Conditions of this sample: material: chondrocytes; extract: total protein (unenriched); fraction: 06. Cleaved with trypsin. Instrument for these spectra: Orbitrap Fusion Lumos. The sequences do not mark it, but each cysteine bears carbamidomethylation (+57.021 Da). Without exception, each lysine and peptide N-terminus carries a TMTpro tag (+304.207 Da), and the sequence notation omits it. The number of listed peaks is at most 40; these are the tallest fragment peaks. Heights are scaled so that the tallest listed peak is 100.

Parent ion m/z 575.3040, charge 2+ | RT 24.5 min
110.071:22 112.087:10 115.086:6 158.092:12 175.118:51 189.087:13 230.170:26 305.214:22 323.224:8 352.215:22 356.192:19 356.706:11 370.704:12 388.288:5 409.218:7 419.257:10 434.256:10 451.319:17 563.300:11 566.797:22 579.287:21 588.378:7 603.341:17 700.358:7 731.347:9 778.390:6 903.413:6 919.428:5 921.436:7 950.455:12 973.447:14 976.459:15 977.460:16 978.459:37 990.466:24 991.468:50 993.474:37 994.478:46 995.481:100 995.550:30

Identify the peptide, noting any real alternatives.
NCPTPTR
Certainty: fairly high

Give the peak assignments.
y1 at 175.118, precursor-NH3²⁺ at 566.797, cleaved tag at 305.214, b2 at 579.287, y3-NH3 at 356.192, y1-NH3 at 158.092, b1 at 419.257, immonium R-NH3 at 112.087, y6 at 731.347